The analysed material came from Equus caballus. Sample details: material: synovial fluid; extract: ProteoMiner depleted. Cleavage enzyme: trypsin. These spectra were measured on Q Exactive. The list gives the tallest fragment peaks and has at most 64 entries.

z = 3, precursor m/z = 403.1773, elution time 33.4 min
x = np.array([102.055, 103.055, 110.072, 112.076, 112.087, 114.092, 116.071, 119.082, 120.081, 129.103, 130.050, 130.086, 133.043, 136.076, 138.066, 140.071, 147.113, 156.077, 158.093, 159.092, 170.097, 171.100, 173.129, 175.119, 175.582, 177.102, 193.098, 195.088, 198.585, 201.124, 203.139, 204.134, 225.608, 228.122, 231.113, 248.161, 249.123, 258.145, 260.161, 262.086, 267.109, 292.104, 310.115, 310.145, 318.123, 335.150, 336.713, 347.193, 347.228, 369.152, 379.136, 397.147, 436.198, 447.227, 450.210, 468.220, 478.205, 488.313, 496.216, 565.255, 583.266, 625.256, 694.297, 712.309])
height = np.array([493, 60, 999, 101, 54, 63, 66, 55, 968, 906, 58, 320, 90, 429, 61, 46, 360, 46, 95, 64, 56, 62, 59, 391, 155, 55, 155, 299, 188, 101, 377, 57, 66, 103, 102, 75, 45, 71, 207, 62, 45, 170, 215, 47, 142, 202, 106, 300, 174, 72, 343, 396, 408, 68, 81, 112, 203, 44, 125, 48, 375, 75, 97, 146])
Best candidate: HGDSVEFTC(+57.02)R
Posterior probability: 99%
Modifications: carbamidomethylation on C9
Formula: C49H74N16O18S
Calculated monoisotopic mass: 1206.5088 Da
Explained intensity: 56%
Species: Equus caballus
Neutral mass: 1206.510 Da
Interpreted peaks: {"102.055": "Imm-E", "110.072": "Imm-H", "112.087": "Imm-R-NH3", "120.081": "Imm-F", "133.043": "Imm-C(cam)", "158.093": "y1-NH3", "175.119": "y1", "195.088": "b2", "231.113": "internal FT-H2O", "249.123": "internal FT", "262.086": "internal TC(+57.02)", "292.104": "b3-H2O", "310.115": "b3", "318.123": "y2-NH3", "335.150": "y2", "369.152": "a4", "379.136": "b4-H2O", "397.147": "b4", "436.198": "y3", "468.220": "a5", "478.205": "b5-H2O", "496.216": "b5", "565.255": "y4-H2O", "583.266": "y4", "625.256": "b6", "694.297": "y5-H2O", "712.309": "y5"}